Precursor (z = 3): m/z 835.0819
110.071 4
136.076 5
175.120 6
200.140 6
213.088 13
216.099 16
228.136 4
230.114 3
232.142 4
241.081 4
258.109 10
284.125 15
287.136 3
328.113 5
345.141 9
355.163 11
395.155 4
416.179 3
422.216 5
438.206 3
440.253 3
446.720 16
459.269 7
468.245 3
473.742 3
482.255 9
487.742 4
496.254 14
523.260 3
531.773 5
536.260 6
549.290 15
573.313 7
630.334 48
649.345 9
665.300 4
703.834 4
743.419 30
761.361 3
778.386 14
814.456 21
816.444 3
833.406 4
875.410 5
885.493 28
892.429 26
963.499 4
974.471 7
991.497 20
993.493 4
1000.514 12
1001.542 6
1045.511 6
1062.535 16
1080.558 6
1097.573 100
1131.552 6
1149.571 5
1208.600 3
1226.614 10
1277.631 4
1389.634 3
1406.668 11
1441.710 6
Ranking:
1. NLGHNLENVASQEPDAALGNGGLGR - 99%
PTMs: none
Theoretical neutral mass: 2502.2211 Da
Share of listed intensity explained: 91%
Bonds covered: 20 of 24
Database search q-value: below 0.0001
Order not fixed by the main ion series: N1-L2, G3-H4, G21-L23
Fragment ions: {"110.071": "imm. H", "175.120": "y1+", "200.140": "a2+", "213.088": "PD internal", "216.099": "SQ internal", "228.136": "b2+", "230.114": "QE-CO internal", "232.142": "y2+", "258.109": "QE internal", "284.125": "PDA internal", "287.136": "ASQ internal", "345.141": "SQE internal", "355.163": "QEP internal", "416.179": "ASQE internal", "422.216": "b4+", "438.206": "b8-NH3++", "446.720": "b8++", "459.269": "y5+", "468.245": "PDAAL internal", "487.742": "b9-NH3++", "496.254": "b9++", "523.260": "b10-NH3++", "531.773": "b10++", "536.260": "b5+", "549.290": "y12++", "573.313": "y6+", "630.334": "y7+", "649.345": "b6+", "703.834": "b13++", "743.419": "y8+", "761.361": "b7-NH3+", "778.386": "b7+", "814.456": "y9+", "875.410": "b8-NH3+", "885.493": "y10+", "892.429": "b8+", "963.499": "a9+", "974.471": "b9-NH3+", "991.497": "b9+", "1000.514": "y11+", "1045.511": "b10-NH3+", "1062.535": "b10+", "1097.573": "y12+", "1131.552": "b11-H2O+", "1149.571": "b11+", "1208.600": "y13-H2O+", "1226.614": "y13+", "1277.631": "b12+", "1389.634": "b13-NH3+", "1406.668": "b13+", "1441.710": "y15+"}

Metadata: Protease for the digest: trypsin. Fragmentation: HCD.